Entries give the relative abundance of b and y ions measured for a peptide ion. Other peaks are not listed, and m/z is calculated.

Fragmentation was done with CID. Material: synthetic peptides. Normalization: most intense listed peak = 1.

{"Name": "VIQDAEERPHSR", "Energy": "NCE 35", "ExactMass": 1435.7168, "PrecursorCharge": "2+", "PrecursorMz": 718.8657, "peaks": [[213.160, 0.01, "b(2)"], [262.151, 0.03, "y(2)"], [341.218, 0.02, "b(3)"], [391.207, 0.20, "y(6)^2+"], [399.210, 0.02, "y(3)"], [455.728, 0.01, "y(7)^2+"], [456.245, 0.06, "b(4)"], [491.247, 1.00, "y(8)^2+"], [496.263, 0.55, "y(4)"], [527.282, 0.04, "b(5)"], [548.760, 0.11, "y(9)^2+"], [588.294, 0.03, "b(10)^2+"], [612.789, 0.08, "y(10)^2+"], [631.810, 0.04, "b(11)^2+"], [652.364, 0.28, "y(5)"], [656.325, 0.05, "b(6)"], [781.406, 0.20, "y(6)"], [785.368, 0.07, "b(7)"], [941.469, 0.32, "b(8)"], [981.486, 0.03, "y(8)"], [1038.521, 0.02, "b(9)"], [1096.513, 0.02, "y(9)"], [1175.580, 0.05, "b(10)"], [1224.572, 0.02, "y(10)"], [1262.612, 0.13, "b(11)"]]}

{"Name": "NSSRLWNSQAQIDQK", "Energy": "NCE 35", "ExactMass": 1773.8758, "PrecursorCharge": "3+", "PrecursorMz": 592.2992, "peaks": [[195.603, 0.01, "y(3)^2+"], [202.082, 0.10, "b(2)"], [223.111, 0.01, "b(4)^2+"], [252.145, 0.02, "y(4)^2+"], [275.171, 0.23, "y(2)"], [279.653, 0.01, "b(5)^2+"], [289.114, 0.02, "b(3)"], [316.174, 0.04, "y(5)^2+"], [351.693, 0.08, "y(6)^2+"], [372.693, 0.11, "b(6)^2+"], [390.198, 0.40, "y(3)"], [415.722, 0.09, "y(7)^2+"], [429.714, 0.12, "b(7)^2+"], [445.215, 0.07, "b(4)"], [459.238, 0.14, "y(8)^2+"], [473.230, 0.24, "b(8)^2+"], [503.282, 0.35, "y(4)"], [516.259, 0.14, "y(9)^2+"], [537.260, 0.52, "b(9)^2+"], [558.299, 0.18, "b(5)"], [572.778, 0.43, "b(10)^2+"], [609.299, 0.10, "y(10)^2+"], [631.341, 0.49, "y(5)"], [636.808, 0.31, "b(11)^2+"], [665.841, 0.05, "y(11)^2+"], [693.350, 0.23, "b(12)^2+"], [702.378, 1.00, "y(6)"], [744.379, 0.37, "b(6)"], [750.863, 0.34, "b(13)^2+"], [787.408, 0.80, "y(13)^2+"], [814.892, 0.16, "b(14)^2+"], [830.437, 0.31, "y(7)"], [830.924, 0.31, "y(14)^2+"], [858.422, 0.20, "b(7)"], [917.469, 0.17, "y(8)"], [945.454, 0.06, "b(8)"], [1031.512, 0.06, "y(9)"], [1073.512, 0.03, "b(9)"], [1144.549, 0.03, "b(10)"], [1217.591, 0.01, "y(10)"], [1272.608, 0.01, "b(11)"]]}

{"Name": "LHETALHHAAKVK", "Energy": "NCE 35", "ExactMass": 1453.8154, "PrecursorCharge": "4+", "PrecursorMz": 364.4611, "peaks": [[125.430, 0.01, "y(3)^3+"], [126.079, 0.01, "b(2)^2+"], [147.113, 0.04, "y(1)"], [149.109, 0.01, "y(4)^3+"], [172.788, 0.04, "y(5)^3+"], [223.160, 0.10, "y(4)^2+"], [241.124, 0.09, "b(4)^2+"], [246.181, 0.07, "y(2)"], [251.150, 0.65, "b(2)"], [258.679, 0.22, "y(5)^2+"], [264.161, 0.15, "y(7)^3+"], [276.642, 0.09, "b(5)^2+"], [301.856, 0.25, "y(8)^3+"], [313.831, 0.07, "b(8)^3+"], [325.535, 0.07, "y(9)^3+"], [327.208, 0.22, "y(6)^2+"], [333.184, 0.04, "b(6)^2+"], [337.510, 0.08, "b(9)^3+"], [359.217, 0.02, "y(10)^3+"], [374.276, 0.11, "y(3)"], [380.193, 0.11, "b(3)"], [395.738, 0.84, "y(7)^2+"], [401.714, 0.09, "b(7)^2+"], [402.231, 0.09, "y(11)^3+"], [403.888, 0.04, "b(11)^3+"], [436.911, 0.12, "b(12)^3+"], [445.313, 0.11, "y(4)"], [452.280, 1.00, "y(8)^2+"], [470.243, 0.23, "b(8)^2+"], [481.241, 0.25, "b(4)"], [487.798, 0.28, "y(9)^2+"], [505.762, 0.16, "b(9)^2+"], [516.350, 0.12, "y(5)"], [538.322, 0.08, "y(10)^2+"], [541.281, 0.05, "b(10)^2+"], [552.278, 0.44, "b(5)"], [602.844, 0.01, "y(11)^2+"], [605.328, 0.04, "b(11)^2+"], [653.409, 0.12, "y(6)"], [665.362, 0.07, "b(6)"], [671.373, 0.01, "y(12)^2+"], [802.421, 0.03, "b(7)"], [1010.517, 0.01, "b(9)"], [1081.554, 0.01, "b(10)"]]}

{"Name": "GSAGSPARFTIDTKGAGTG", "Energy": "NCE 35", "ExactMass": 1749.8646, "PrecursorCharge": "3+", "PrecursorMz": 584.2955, "peaks": [[177.087, 0.01, "y(2)"], [216.098, 0.03, "b(3)"], [234.108, 0.02, "y(3)"], [273.119, 0.04, "b(4)"], [296.158, 0.01, "y(7)^2+"], [305.146, 0.01, "y(4)"], [353.672, 0.01, "y(8)^2+"], [360.151, 0.17, "b(5)"], [362.167, 0.04, "y(5)"], [410.214, 0.08, "y(9)^2+"], [416.209, 0.03, "b(9)^2+"], [460.738, 0.02, "y(10)^2+"], [466.733, 0.20, "b(10)^2+"], [490.262, 0.05, "y(6)"], [523.275, 0.33, "b(11)^2+"], [528.241, 0.02, "b(7)"], [534.272, 0.04, "y(11)^2+"], [580.788, 0.01, "b(12)^2+"], [591.310, 0.12, "y(7)"], [612.323, 0.01, "y(12)^2+"], [631.312, 0.08, "b(13)^2+"], [647.841, 0.04, "y(13)^2+"], [684.342, 0.02, "b(8)"], [695.360, 0.11, "b(14)^2+"], [696.367, 1.00, "y(14)^2+"], [706.337, 0.59, "y(8)"], [723.870, 0.01, "b(15)^2+"], [739.884, 0.33, "y(15)^2+"], [759.389, 0.46, "b(16)^2+"], [768.394, 0.77, "y(16)^2+"], [787.900, 0.07, "b(17)^2+"], [803.913, 0.20, "y(17)^2+"], [819.421, 0.20, "y(9)"], [831.411, 0.02, "b(9)"], [838.424, 0.06, "b(18)^2+"], [847.429, 0.01, "y(18)^2+"], [920.468, 0.02, "y(10)"], [932.458, 0.06, "b(10)"], [1045.542, 0.01, "b(11)"], [1067.537, 0.01, "y(11)"], [1160.569, 0.01, "b(12)"], [1223.638, 0.01, "y(12)"], [1261.617, 0.01, "b(13)"]]}

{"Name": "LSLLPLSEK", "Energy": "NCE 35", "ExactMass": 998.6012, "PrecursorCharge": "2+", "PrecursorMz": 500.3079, "peaks": [[147.113, 0.01, "y(1)"], [201.123, 0.20, "b(2)"], [276.155, 0.01, "y(2)"], [287.166, 0.03, "y(5)^2+"], [314.207, 0.20, "b(3)"], [363.187, 0.03, "y(3)"], [400.250, 0.14, "y(7)^2+"], [427.292, 0.35, "b(4)"], [476.271, 0.02, "y(4)"], [524.344, 0.01, "b(5)"], [573.324, 1.00, "y(5)"], [637.428, 0.03, "b(6)"], [686.408, 0.41, "y(6)"], [724.460, 0.01, "b(7)"], [799.492, 0.61, "y(7)"], [853.503, 0.02, "b(8)"], [886.524, 0.13, "y(8)"]]}